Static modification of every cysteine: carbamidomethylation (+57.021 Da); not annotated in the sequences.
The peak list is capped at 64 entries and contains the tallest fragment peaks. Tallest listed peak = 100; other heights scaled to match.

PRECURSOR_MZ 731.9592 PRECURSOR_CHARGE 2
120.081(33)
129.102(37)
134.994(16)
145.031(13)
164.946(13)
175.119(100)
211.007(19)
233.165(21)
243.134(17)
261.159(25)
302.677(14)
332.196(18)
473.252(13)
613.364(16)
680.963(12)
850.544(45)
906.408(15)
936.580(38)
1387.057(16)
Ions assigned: y1 = 175.119; b2 = 243.134; b5 = 613.364; y8 = 850.544; b8 = 936.580
Sequence: ELITRPLLPAALR
Posterior probability: 90%
Matched intensity: 45% | Cleavages seen: 4 of 12 | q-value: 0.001

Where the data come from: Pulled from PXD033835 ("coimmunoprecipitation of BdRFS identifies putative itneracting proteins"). Species sampled: Brachypodium distachyon. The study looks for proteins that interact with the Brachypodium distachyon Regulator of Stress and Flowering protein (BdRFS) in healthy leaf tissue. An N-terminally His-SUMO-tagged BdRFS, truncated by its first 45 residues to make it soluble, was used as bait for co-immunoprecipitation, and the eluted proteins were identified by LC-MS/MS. Experimental condition: material: leaf; health: healthy; extract: co-immunoprecipitation eluate, in-gel trypsin digest. The enzyme used for digestion was trypsin. Which instrument? Q Exactive HF. Fragment peaks have been charge-reduced to 1+ wherever their charge could be determined.